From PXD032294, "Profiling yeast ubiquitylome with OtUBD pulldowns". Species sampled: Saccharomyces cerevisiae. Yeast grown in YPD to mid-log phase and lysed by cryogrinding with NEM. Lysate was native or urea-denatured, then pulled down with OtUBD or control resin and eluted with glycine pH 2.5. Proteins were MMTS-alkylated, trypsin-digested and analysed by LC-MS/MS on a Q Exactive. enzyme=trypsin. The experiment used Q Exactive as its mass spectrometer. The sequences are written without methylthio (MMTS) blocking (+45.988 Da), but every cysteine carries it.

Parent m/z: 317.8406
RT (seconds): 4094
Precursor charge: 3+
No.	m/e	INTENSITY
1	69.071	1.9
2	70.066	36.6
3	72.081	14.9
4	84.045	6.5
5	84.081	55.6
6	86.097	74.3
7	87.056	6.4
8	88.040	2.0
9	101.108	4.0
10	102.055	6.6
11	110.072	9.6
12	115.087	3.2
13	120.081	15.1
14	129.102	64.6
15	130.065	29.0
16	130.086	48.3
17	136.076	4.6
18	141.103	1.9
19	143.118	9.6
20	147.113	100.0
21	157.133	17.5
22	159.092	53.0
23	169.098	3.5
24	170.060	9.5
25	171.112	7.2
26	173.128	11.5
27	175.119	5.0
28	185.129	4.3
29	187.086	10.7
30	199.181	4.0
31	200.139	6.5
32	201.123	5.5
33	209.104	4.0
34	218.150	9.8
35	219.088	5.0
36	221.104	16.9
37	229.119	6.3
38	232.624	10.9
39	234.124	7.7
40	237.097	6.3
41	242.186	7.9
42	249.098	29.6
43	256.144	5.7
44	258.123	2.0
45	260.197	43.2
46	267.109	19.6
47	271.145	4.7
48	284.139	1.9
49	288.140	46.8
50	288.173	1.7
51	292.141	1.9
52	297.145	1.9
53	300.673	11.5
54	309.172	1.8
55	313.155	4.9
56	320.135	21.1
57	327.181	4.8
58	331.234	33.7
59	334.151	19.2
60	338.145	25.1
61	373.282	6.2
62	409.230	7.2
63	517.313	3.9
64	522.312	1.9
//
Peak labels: 70.066 imm. P, 84.045 imm. E-H2O, 84.081 imm. K-NH3, 86.097 imm. L/I, 101.108 imm. K, 102.055 a1, 110.072 imm. H, 129.102 y1-H2O, 130.086 y1-NH3, 141.103 internal-AP-CO, 147.113 y1, 157.133 internal-AL-CO, 159.092 imm. W, 169.098 internal-AP, 185.129 internal-AL, 209.104 internal-HA, 242.186 y2-H2O, 249.098 b2-H2O, 256.144 internal-PW-CO, 258.123 internal-WA, 260.197 y2, 267.109 b2, 284.139 internal-PW, 320.135 b3-H2O, 331.234 y3, 338.145 b3, 517.313 y4
Interpretation: EHAPWALK, almost certain
Mods: none
Formula: C45H66N12O11
Calculated mass: 950.4974 Da
Matched intensity: 68%
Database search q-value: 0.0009
Species: Saccharomyces cerevisiae
Precursor neutral mass: 950.500 Da
Order not fixed by the main ion series: E1-H2